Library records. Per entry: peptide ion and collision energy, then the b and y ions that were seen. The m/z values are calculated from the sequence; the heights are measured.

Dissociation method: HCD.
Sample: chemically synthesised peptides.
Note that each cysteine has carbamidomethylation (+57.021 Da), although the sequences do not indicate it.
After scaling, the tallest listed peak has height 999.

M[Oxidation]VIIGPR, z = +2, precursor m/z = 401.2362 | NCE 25
175.119	30	y1
247.111	320	b2
272.172	30	y2
278.184	20	y5++
329.193	380	y3
360.195	270	b3
442.277	639	y4
473.279	10	b4
555.361	999	y5
654.430	130	y6

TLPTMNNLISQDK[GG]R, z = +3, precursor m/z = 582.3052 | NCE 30
175.119	40	y1
209.132	20	y2++
215.139	240	b2
374.191	80	y5++
417.257	220	y2
430.733	30	y6++
532.284	110	y3
601.318	20	y9++
658.323	30	b6
660.342	140	y4
666.838	40	y10++
717.362	40	y11++
747.374	999	y5
765.888	769	y12++
772.366	20	b7
860.458	370	y6
973.543	80	y7
1087.585	50	y8
1201.628	70	y9
1332.669	40	y10
1433.717	10	y11

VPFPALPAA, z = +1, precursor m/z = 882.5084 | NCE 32
197.128	270	b2
258.145	999	y3
344.197	270	b3
371.229	200	y4
441.250	110	b4
512.287	490	b5
539.319	400	y6
625.371	609	b6
686.387	50	y7
783.440	50	y8

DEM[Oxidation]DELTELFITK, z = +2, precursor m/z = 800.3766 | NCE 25
147.113	110	y1
245.077	180	b2
248.160	509	y2
361.245	380	y3
392.112	470	b3
507.139	230	b4
508.313	460	y4
621.397	250	y5
636.182	370	b5
678.342	509	y11++
742.863	40	y12++
749.266	210	b6
750.440	320	y6
850.313	80	b7
851.487	999	y7
964.571	779	y8
979.356	80	b8
1092.440	130	b9
1093.614	270	y9
1208.641	579	y10
1239.509	110	b10
1352.593	50	b11
1355.676	120	y11
1453.640	10	b12

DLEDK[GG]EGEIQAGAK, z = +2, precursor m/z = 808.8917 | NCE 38
147.113	320	y1
218.150	170	y2
229.118	450	b2
275.171	579	y3
346.208	809	y4
358.161	160	b3
451.199	40	b7++
473.188	40	b4
474.267	420	y5
572.801	40	y10++
587.351	410	y6
630.315	10	y11++
715.326	30	b5
716.394	120	y7
773.415	999	y8
844.368	20	b6
902.458	639	y9
1030.432	10	b8
1144.596	90	y10
1259.623	80	y11
1388.665	30	y12

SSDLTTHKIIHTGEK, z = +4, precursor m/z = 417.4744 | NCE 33
147.113	999	y1
167.092	70	y3++
175.071	609	b2
276.155	180	y2
286.145	240	y5++
333.177	410	y3
354.873	60	y9+++
403.182	80	b4
411.891	70	b11+++
434.225	889	y4
459.933	130	y12+++
498.275	100	y13+++
531.806	629	y9++
571.283	699	y5
582.330	410	y10++
617.333	160	b11++
632.854	659	y11++
684.367	500	y6
689.396	240	y12++
696.367	110	b13++
746.910	100	y13++
797.452	470	y7
925.547	440	y8

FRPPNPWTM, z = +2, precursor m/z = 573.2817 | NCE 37
150.058	210	y1
249.645	10	b4++
251.106	230	y2
304.177	220	b2
306.666	80	b5++
355.193	120	b6++
401.230	30	b3
448.232	30	b7++
498.756	30	b8++
534.238	30	y4
612.325	999	b5
709.378	50	b6
842.387	60	y7
895.457	120	b7
996.505	20	b8
998.488	120	y8

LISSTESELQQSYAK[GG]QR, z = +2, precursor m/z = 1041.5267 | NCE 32
175.119	190	y1
227.175	260	b2
303.178	220	y2
314.207	90	b3
545.315	270	y3
616.353	340	y4
779.416	290	y5
847.404	70	b8
866.448	749	y6
960.488	40	b9
994.506	779	y7
1122.565	999	y8
1235.649	579	y9
1364.692	300	y10
1451.724	559	y11
1580.766	260	y12
1681.814	130	y13
1855.878	80	y15

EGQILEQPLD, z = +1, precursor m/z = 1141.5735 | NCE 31
247.129	240	y2
315.130	999	b3
344.182	759	y3
428.214	529	b4
472.240	160	y4
541.298	310	b5
670.341	190	b6
798.399	140	b7

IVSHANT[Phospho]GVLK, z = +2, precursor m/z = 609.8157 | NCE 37
147.113	999	y1
213.160	440	b2
260.197	699	y2
416.287	300	y4
437.251	200	b4
460.223	140	y8++
503.740	270	y9++
508.288	130	b5
622.331	210	b6
782.381	360	y7
959.435	160	b9
1006.472	170	y9

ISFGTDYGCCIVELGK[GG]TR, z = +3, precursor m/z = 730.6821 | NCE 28
175.119	90	y1
201.123	240	b2
276.167	110	y2
288.167	20	y4++
344.709	50	y5++
405.213	30	b4
458.764	30	y7++
506.261	40	b5
518.305	120	y3
575.326	999	y4
595.322	30	y9++
621.288	70	b6
675.337	40	y10++
688.410	589	y5
703.848	70	y11++
784.351	60	b7
785.379	140	y12++
817.453	969	y6
841.373	40	b8
842.893	80	y13++
893.417	70	y14++
916.521	819	y7
921.927	220	y15++
995.461	230	y16++
1001.403	50	b9
1029.605	160	y8
1038.978	180	y17++
1161.434	140	b10
1189.636	110	y9
1274.518	80	b11
1349.666	40	y10
1406.688	110	y11
1502.629	20	b13
1569.751	20	y12